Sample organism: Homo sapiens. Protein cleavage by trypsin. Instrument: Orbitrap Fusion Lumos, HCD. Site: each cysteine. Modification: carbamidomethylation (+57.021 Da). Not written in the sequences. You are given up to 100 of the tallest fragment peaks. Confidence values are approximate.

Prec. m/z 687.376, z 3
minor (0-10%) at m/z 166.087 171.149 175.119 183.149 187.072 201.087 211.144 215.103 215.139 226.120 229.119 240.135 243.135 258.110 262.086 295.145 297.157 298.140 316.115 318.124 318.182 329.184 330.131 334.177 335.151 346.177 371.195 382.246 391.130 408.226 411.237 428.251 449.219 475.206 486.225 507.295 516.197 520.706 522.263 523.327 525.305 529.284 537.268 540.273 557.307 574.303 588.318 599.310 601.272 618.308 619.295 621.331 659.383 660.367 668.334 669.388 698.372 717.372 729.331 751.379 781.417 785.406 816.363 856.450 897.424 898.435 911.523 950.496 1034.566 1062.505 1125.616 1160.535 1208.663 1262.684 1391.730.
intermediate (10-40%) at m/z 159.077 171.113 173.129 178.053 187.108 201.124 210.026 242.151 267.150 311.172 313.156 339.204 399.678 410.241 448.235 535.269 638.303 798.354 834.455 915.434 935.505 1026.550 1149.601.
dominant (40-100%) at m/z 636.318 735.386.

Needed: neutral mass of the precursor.
2059.106 Da, obtained as 3 × (m/z − 1.00728).

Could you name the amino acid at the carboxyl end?
R, arginine.

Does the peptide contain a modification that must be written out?
Yes, the following: deamidation on N10.

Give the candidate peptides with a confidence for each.
GIASVLQELN(+0.98)VTVVTSLCR (high, 99%)

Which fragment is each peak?
159.08 (internal AS) | 171.11 (b2) | 173.13 (internal VT-28) | 175.12 (y1) | 187.11 (internal SV) | 201.12 (internal VT) | 215.10 (internal N(+0.98)V) | 215.14 (internal EL-28) | 229.12 (internal LN(+0.98)) | 242.15 (b3) | 243.14 (internal EL) | 258.11 (internal QE) | 311.17 (b4-18) | 318.12 (y2-17) | 329.18 (b4) | 335.15 (y2) | 371.20 (internal LQE) | 410.24 (b5-18) | 428.25 (b5) | 448.24 (y3) | 486.23 (internal QELN(+0.98)) | 523.33 (b6-18) | 535.27 (y4) | 618.31 (y5-18) | 619.30 (y5-17) | 636.32 (y5) | 669.39 (b7) | 717.37 (y6-18) | 735.39 (y6) | 751.38 (y13-18^2+) | 781.42 (b8-17) | 834.46 (y7) | 911.52 (b9) | 935.51 (y8) | 1026.55 (b10) | 1034.57 (y9) | 1125.62 (b11) | 1149.60 (y10) | 1208.66 (b12-18) | 1262.68 (y11) | 1391.73 (y12)

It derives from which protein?
Neutrophil elastase (ELANE, P08246), residues 164 to 182.

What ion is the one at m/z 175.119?
That's y1 at m/z 175.119, in other words the last residue (R), charge 1+.

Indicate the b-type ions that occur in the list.
b2, b3, b4, b5, b7, b9, b10 and b11.

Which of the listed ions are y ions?
y1, y2, y3, y4, y5, y6, y7, y8, y9, y10, y11 and y12.